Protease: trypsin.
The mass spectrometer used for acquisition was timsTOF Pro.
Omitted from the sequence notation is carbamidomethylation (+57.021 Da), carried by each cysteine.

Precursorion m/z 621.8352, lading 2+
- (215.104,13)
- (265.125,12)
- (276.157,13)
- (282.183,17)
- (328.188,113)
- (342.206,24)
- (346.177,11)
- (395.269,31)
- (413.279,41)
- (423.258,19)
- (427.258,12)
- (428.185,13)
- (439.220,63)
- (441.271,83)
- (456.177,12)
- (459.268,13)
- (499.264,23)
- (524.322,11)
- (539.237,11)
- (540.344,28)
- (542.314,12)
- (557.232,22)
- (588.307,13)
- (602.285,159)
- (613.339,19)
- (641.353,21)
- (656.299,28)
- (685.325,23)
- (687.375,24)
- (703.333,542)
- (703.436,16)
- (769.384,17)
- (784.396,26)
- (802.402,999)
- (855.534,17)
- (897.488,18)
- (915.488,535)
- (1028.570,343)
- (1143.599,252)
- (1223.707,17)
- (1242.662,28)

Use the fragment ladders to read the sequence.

Charge 2+ and m/z 621.8352 put the neutral mass of the precursor at 1241.656 Da.

Beginning at water plus a proton (19.018), read the y ions from the C-terminus:
y2 276.157: +257.139 = possibly E + K, or R + T (order not shown)
y3 439.220: +163.063 = Y
y4 602.285: +163.065 = Y
y5 703.333: +101.048 = T
y6 802.402: +99.069 = V
y7 915.488: +113.086 = L/I
y8 1028.570: +113.082 = L/I
y9 1143.599: +115.029 = D
From the last y ion to the whole peptide (MH+): 99.06 = V

b-ion series, N-terminus onward, starting at 1.007 (a proton):
b2 215.104: +214.097 = possibly D + V (order not shown)
b3 328.188: +113.084 = L/I
b4 441.271: +113.083 = L/I
b5 540.344: +99.073 = V

Partial sequence: VDLLVTYY[gap 257.139]. Mass does not tell L from I, so L stands for either.

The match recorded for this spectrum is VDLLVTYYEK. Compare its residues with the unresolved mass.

EK accounts for the 257.139 gap (calc. 257.138).
Calculated mass 1241.654 Da; observed 1241.656 Da.

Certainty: 0.99
Annotation: y6 802.402, y5 703.333, y7 915.488, y8 1028.570, y9 1143.599, y4 602.285, b3 328.188, b4 441.271, y3 439.220, a4 413.279, b5 540.344, parent 1242.662, y6-18 784.396, DLL internal 342.206, y5-18 685.325, b4-18 423.258, y2 276.157, b2 215.104, TYY internal 428.185, YYE internal 456.177